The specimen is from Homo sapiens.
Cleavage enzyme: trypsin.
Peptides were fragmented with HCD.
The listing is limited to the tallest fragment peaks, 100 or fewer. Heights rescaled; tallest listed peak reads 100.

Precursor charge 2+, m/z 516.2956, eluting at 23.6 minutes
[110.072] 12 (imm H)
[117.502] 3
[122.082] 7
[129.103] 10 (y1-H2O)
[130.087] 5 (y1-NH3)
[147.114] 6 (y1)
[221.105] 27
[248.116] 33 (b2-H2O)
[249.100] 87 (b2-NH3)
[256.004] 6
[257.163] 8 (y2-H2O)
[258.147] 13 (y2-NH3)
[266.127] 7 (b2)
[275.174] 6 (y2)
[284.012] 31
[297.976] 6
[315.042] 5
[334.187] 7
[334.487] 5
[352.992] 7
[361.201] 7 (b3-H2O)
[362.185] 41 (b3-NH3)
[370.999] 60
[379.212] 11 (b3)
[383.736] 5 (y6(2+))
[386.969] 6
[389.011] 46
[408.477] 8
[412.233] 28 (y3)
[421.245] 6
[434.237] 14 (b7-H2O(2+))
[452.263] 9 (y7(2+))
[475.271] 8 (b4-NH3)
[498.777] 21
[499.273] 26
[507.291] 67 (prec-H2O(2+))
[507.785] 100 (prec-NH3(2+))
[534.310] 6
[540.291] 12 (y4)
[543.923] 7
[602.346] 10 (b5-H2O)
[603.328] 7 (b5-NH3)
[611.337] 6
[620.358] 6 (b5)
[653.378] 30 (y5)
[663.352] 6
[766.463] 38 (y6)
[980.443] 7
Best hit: QHLLQHQK (confidence 99%)
Mods: none; Formula: C45H74N16O12; Error: +9.1 ppm; Measured neutral mass: 1030.577 Da; Order not fixed by the main ion series: none